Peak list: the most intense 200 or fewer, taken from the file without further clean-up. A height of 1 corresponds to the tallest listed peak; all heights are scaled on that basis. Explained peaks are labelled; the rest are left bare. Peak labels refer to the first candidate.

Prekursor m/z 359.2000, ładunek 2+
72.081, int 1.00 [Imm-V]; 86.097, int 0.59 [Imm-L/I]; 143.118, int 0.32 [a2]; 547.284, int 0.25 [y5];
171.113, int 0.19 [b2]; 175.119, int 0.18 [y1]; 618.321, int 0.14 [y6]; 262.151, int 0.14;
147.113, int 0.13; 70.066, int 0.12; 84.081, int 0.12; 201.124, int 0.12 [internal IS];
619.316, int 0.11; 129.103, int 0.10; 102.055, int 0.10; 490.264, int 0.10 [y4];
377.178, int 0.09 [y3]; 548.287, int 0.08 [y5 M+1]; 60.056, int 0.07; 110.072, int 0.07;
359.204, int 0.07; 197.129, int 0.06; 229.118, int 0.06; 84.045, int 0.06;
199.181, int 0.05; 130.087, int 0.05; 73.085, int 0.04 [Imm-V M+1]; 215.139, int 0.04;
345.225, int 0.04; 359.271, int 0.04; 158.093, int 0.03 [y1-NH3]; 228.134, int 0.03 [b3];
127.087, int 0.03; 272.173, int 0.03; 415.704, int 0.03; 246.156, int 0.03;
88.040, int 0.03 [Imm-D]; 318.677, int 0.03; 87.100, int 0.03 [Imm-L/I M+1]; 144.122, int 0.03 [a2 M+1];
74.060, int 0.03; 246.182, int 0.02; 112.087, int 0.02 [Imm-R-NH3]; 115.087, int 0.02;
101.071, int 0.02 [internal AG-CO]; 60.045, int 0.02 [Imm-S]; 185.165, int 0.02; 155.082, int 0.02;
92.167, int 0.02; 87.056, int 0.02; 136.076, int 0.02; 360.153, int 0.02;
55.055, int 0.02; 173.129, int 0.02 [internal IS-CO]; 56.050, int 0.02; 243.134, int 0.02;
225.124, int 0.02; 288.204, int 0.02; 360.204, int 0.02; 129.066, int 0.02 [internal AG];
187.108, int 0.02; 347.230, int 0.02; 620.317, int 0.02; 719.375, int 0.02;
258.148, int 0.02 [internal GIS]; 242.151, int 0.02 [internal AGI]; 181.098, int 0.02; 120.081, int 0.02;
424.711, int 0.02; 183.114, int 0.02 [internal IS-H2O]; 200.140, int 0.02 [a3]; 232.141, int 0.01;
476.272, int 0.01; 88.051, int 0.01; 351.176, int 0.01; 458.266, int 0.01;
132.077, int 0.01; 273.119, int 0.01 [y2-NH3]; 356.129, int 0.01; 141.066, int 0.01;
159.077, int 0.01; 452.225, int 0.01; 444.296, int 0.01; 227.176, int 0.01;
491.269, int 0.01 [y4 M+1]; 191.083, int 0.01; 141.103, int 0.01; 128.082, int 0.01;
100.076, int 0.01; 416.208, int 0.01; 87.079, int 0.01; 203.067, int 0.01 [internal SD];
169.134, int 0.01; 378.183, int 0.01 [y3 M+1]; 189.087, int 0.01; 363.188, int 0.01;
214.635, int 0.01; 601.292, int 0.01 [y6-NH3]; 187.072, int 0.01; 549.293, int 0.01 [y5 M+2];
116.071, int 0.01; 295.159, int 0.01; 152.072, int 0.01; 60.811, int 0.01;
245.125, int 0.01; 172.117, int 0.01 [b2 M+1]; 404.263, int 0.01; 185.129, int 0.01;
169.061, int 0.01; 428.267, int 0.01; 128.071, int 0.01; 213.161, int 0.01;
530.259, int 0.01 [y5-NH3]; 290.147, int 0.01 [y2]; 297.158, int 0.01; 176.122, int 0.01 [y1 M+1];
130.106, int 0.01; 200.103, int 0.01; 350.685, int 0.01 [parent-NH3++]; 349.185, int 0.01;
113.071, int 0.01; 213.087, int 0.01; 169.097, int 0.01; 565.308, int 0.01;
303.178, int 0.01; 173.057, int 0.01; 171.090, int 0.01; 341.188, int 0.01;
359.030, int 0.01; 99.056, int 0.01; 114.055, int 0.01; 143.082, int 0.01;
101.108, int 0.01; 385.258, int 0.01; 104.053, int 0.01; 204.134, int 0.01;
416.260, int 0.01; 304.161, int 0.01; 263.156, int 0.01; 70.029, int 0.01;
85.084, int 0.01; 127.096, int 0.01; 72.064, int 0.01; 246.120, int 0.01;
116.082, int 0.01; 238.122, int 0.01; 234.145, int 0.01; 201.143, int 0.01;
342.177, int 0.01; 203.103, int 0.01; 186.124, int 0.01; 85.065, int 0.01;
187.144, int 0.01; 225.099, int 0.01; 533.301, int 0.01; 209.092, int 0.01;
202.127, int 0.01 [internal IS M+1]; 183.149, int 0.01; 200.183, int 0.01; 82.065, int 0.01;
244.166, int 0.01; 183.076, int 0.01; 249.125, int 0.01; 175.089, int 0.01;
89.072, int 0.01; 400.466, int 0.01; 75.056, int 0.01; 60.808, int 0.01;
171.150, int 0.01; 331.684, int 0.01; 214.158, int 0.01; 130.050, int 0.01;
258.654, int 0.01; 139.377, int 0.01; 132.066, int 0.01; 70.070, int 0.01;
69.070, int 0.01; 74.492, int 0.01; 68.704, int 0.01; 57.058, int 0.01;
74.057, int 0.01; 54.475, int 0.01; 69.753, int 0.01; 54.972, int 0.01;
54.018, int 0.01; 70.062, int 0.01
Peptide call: VAGISDR
Reliability: 0.99
Modified residues: none
Backbone bonds with an ion: 6 of 6
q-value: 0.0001
Source protein: Tenascin-R (Tnr, Q8BYI9)
Protein positions: 334-340
Observed mass: 716.385 Da
Order taken from the database: none

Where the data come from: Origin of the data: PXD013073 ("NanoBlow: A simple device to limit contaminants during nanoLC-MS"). The sample was taken from Mus musculus. Sample details: material: brain tryptic digest; dose: 100 ng peptide injected. Proteolysis: trypsin. Instrument used: Q Exactive. Fragmentation used: HCD.